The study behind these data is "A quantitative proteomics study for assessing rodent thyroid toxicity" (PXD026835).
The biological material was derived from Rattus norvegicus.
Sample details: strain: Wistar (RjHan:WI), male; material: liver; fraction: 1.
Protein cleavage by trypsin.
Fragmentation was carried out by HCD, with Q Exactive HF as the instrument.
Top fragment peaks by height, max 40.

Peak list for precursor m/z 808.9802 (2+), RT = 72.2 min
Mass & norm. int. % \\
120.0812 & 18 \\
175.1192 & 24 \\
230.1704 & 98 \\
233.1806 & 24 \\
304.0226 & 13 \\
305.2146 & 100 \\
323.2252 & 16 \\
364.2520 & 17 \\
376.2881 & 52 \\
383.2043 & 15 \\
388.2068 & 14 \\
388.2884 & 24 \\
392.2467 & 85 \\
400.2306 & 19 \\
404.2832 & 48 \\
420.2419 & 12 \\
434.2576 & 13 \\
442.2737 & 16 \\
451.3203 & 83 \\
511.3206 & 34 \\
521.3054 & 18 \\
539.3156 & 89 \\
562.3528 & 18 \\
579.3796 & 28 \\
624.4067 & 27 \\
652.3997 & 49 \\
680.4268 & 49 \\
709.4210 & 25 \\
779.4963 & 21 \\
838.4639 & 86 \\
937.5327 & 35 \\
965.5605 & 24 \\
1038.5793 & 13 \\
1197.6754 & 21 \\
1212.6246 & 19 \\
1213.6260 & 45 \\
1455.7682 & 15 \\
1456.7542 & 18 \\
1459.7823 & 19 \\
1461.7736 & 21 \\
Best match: [TMTpro]-SFIGEVTQK[TMTpro]
Probability correct: 0.99
Alternatives: nothing close
Molecular formula: C61[13C]14H123N13[15N]4O21 | Backbone bonds with an ion: 8 of 8 | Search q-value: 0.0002 | Measured neutral mass: 1615.946 Da
Fragment matches:
120.0812: F immonium
305.2146: cleaved tag
364.2520: a1
392.2467: b1
451.3203: y1
511.3206: a2
521.3054: b2-18
539.3156: b2
562.3528: y2-17
579.3796: y2
624.4067: a3
652.3997: b3
680.4268: y3
709.4210: b4
779.4963: y4
838.4639: b5
937.5327: b6
965.5605: y6
1038.5793: b7